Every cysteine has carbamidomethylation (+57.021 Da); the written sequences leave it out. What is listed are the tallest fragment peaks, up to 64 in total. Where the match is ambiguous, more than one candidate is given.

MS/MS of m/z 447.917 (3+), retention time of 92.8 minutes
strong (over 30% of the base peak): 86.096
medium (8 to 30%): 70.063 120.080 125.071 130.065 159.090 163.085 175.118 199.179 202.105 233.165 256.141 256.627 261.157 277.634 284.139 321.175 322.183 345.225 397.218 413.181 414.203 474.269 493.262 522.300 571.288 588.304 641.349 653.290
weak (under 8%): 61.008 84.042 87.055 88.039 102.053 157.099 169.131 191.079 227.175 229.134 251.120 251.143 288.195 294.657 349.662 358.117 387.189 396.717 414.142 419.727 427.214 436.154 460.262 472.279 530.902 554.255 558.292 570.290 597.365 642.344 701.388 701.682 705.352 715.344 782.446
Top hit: ILMPWLNEGIR [99%]
PTMs: none
Elemental formula: C62H100N16O15S
Bond coverage: 6 of 10
Species: Haloferax mediterranei
Residues whose order the peaks leave open: M3-W5, G9-I10
Ion assignments: imm. L/I 86.096; y5 588.304; b5 641.349; y5-NH3 571.288; y4 474.269; imm. W 159.090; y3 345.225; y1 175.118; a2 199.179; imm. P 70.063; b2 227.175; imm. N 87.055; y6 701.388; y5-H2O 570.290; y5++ 294.657; y9++ 558.292; imm. E 102.053

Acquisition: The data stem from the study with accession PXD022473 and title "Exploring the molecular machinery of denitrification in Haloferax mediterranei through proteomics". Sampled organism(s): Haloferax mediterranei ATCC 33500. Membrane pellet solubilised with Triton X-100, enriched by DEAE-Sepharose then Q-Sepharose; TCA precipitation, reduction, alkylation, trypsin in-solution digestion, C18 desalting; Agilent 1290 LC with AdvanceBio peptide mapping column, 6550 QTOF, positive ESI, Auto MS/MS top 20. Digestion of the proteins employed trypsin. Precursors were fragmented using CID.